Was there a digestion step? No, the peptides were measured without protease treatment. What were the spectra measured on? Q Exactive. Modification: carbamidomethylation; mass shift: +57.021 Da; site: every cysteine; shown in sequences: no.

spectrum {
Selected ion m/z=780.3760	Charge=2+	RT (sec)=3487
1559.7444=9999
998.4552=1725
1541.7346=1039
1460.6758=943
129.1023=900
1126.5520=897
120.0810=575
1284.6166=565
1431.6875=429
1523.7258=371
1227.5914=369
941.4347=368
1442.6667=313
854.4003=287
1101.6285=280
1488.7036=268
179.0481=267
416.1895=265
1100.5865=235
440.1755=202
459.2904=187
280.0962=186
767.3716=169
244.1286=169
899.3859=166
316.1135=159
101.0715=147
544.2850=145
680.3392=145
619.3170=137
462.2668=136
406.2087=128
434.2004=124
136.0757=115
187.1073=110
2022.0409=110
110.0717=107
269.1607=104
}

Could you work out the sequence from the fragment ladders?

The precursor ion at m/z 780.3760 carries charge 2+, so its neutral mass is 1558.737 Da.

y ions read from the C-terminal end; the starting point is water plus a proton (19.018):
y(n) 462.2668: +443.2490 = an open gap
y(n) 680.3392: +218.0724 = a gap consistent with A + M(+15.99), or M + S
y(n) 767.3716: +87.0324 = S
y(n) 854.4003: +87.0287 = S
y(n) 941.4347: +87.0344 = S
y(n) 998.4552: +57.0205 = G
y(n) 1126.5520: +128.0968 = K
y(n) 1227.5914: +101.0394 = T
y(n) 1284.6166: +57.0252 = G
y(n) 1431.6875: +147.0709 = F
y(n) 1488.7036: +57.0161 = G
Remainder from the last y ion to MH+: 71.04 = A

In the b series, reading runs from the N-terminus and begins at a proton (1.007):
b(n) 434.2004: +433.1931 = an open gap
b(n) 619.3170: +185.1166 = a gap consistent with G + K
b(n) 1442.6667: +823.3497 = an open gap
Between the last b ion and the whole peptide (MH+ - H2O): 99.07 = V

Between the cleavages of b 1442.6667 and y 462.2668, by the precursor mass: 344.18 = an open gap

What the steps support is AGFGTKGSSS[gap 218.0724][gap 344.18]V; they leave the rest open.

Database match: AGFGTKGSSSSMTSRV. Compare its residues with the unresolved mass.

SM accounts for the 218.0724 gap (calc. 218.073).
TSR accounts for the 344.18 gap (calc. 344.181).
Calculated mass 1558.741 Da; observed 1558.737 Da.

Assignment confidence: 99%
Fragment matches: 101.07 a2 | 120.08 Imm-F | 406.21 a5 | 416.19 b5-18 | 434.20 b5 | 462.27 y4 | 544.29 b6-18 | 619.32 b7 | 680.34 y6 | 767.37 y7 | 854.40 y8 | 941.43 y9 | 998.46 y10 | 1126.55 y11 | 1227.59 y12 | 1284.62 y13 | 1431.69 y14 | 1442.67 b15 | 1488.70 y15 | 1559.74 precursor